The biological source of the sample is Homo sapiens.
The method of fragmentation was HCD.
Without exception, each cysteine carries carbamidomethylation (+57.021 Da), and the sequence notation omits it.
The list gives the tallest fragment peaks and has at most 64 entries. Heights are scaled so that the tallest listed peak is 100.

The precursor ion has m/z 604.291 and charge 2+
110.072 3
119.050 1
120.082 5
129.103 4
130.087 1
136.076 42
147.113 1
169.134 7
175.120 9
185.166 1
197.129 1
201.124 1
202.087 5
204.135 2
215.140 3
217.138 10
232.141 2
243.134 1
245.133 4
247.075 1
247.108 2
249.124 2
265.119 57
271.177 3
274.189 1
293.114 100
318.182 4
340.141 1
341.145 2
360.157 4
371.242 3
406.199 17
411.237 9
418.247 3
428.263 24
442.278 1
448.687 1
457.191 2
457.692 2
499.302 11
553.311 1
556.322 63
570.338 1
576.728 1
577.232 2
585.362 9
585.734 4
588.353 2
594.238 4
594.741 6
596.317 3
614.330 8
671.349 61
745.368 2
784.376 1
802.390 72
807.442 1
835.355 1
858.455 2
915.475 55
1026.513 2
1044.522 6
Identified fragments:
- immonium Y, 136.076
- int(PV-CO), 169.134
- int(PV), 197.129
- int(EI-CO), 215.140
- int(IM-CO), 217.138
- y2, 232.141
- int(EI), 243.134
- int(IM), 245.133
- int(MD), 247.075
- a2, 265.119
- b2, 293.114
- int(DGAP), 341.145
- int(IMD), 360.157
- b3, 406.199
- y4-NH3, 411.237
- y4, 428.263
- y5, 499.302
- y6, 556.322
- y7, 671.349
- y8-H2O, 784.376
- y8, 802.390
- y9, 915.475
- y10-H2O, 1026.513
- y10, 1044.522
Best candidate: YEIMDGAPVRG - high
PTMs: none; Molecular formula: C52H82N14O17S; Calculated mass: 1206.5703 Da; Explained intensity: 84%; Protein match: Vacuolar protein sorting-associated protein 26B (VPS26B, Q4G0F5)